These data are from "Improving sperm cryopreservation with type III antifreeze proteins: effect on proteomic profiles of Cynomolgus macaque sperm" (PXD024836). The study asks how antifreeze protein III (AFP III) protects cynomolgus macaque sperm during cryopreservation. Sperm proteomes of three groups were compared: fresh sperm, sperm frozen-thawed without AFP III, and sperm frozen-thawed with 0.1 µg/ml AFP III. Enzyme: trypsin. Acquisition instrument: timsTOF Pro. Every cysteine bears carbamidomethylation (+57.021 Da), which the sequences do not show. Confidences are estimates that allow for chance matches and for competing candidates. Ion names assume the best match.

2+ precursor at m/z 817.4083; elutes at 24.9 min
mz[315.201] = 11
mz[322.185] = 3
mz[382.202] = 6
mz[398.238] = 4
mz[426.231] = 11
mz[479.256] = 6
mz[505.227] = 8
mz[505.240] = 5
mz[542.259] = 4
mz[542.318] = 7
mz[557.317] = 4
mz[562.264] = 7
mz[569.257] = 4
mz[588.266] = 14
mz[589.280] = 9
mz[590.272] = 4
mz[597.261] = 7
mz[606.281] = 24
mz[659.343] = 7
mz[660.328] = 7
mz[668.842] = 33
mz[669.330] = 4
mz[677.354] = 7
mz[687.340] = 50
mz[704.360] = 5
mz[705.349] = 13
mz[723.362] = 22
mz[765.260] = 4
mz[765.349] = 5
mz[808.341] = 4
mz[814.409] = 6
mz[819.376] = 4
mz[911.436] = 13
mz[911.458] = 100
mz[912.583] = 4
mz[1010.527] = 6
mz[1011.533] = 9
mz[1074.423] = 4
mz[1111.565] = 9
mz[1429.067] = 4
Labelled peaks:
y3 +PAK: 315.201
y5 +EL: 557.317
y7 +PC: 814.409
y8 +P: 911.458
y9 +V: 1010.527
y10 +T: 1111.565
y12(2+) +PQ: 668.842
y13(2+) +A: 704.360
b7: 723.362
y12-NH3(2+): 660.328
b5-H2O: 505.240
b6-H2O: 606.281
b7-H2O: 705.349
internal PQTV: 426.231
Hits:
#1 EPAPQTVPPCELPAK | very high, 99%
Modifications: only the fixed ones | Theoretical neutral mass: 1632.8181 Da | Matched intensity: 56% | Neutral mass: 1632.802 Da